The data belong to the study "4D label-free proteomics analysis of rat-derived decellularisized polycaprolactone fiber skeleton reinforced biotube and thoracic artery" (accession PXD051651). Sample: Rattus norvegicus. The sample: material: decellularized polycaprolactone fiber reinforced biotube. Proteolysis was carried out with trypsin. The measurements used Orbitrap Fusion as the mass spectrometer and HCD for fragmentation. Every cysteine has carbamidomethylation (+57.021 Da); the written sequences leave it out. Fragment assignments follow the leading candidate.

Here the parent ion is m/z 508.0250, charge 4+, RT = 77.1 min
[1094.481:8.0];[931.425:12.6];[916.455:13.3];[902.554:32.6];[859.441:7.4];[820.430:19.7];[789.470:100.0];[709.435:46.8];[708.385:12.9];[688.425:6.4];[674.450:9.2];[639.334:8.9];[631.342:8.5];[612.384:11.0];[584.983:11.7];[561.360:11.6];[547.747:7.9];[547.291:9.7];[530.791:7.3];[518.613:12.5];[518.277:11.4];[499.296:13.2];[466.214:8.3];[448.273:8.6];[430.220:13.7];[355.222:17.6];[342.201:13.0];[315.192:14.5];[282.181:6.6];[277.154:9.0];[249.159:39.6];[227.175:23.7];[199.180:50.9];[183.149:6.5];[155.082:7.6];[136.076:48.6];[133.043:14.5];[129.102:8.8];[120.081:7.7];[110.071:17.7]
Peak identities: 499.296 [y4] | 612.384 [y5 +L] | 709.435 [y6 +P] | 355.222 [y6^2+] | 530.791 [y9^2+ +SE[Cation:Na]I] | 708.385 [y12^2+ +NQL] | 518.277 [y13^3+ +H] | 820.430 [y14^2+ +S] | 547.291 [y14^3+] | 584.983 [y15^3+ +L] | 639.334 [y16^3+ +Y] | 277.154 [b2 +LY] | 249.159 [a2] | 110.071 [immonium H] | 136.076 [immonium Y] | 518.613 [y13^3+ 13C]
Proposed peptides: {"LYLSHNQLSEIPLNLPR + a sodium ion in place of a proton (+21.982 Da) (site open)": "90%"}
Neutral mass: 2028.071 Da